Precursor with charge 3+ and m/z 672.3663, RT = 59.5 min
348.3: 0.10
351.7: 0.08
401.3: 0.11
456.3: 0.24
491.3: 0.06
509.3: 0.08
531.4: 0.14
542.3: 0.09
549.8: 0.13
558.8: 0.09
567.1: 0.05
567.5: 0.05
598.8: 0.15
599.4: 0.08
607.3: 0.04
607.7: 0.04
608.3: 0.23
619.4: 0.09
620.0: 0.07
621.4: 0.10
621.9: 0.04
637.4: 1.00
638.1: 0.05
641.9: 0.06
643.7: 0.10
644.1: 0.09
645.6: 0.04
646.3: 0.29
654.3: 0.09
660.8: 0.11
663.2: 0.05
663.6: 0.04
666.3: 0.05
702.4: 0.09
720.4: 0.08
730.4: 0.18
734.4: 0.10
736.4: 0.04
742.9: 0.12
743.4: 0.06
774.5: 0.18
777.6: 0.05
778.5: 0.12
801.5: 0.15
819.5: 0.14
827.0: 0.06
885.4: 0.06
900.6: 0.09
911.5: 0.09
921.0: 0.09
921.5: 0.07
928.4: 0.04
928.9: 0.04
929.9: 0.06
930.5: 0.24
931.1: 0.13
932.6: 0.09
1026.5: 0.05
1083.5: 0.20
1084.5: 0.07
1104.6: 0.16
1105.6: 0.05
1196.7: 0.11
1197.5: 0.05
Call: [+304.2071]-SVQTVLGDHQDSVVAR
Confidence in the match: firm, 99%
Modified residues: a TMTpro tag on the N-terminus
Chemical formula: C79[13C]7H144N24[15N]2O29
Precursor error: +0.1 ppm
Intensity explained: 43%
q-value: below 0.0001
From protein: Adenylate cyclase (KY5_2720c, A0A291Q860)
Protein's organism: Streptomyces formicae
Neutral mass: 2014.077 Da
Explained peaks: 456.3 is y(8)(2+); 491.3 is b(2); 531.4 is y(5); 542.3 is y(10)(2+) or y(15)(3+); 598.8 is y(11)(2+); 619.4 is b(3); 621.4 is b(9)(2+); 646.3 is y(6); 702.4 is b(4)-H2O; 720.4 is b(4); 742.9 is b(11)(2+); 774.5 is y(7); 777.6 is b(12)-H2O(2+); 801.5 is b(5)-H2O; 819.5 is b(5); 827.0 is b(13)-H2O(2+); 885.4 is b(14)(2+); 911.5 is y(8); 921.0 is b(15)(2+); 932.6 is b(6); 1026.5 is y(9); 1083.5 is y(10); 1084.5 is y(10) isotope; 1104.6 is b(8); 1105.6 is b(8) isotope; 1196.7 is y(11); 1197.5 is y(11) isotope

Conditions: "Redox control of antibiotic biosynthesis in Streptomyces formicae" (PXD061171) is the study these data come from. The sample material stems from Streptomyces formicae. Sample details: material: whole-cell biomass; medium: SFM agar; time: 5 days growth. The sample was digested using trypsin. Spectra were recorded on Orbitrap Eclipse using CID fragmentation. MS2 resolution: low (0.5 m/z tolerance).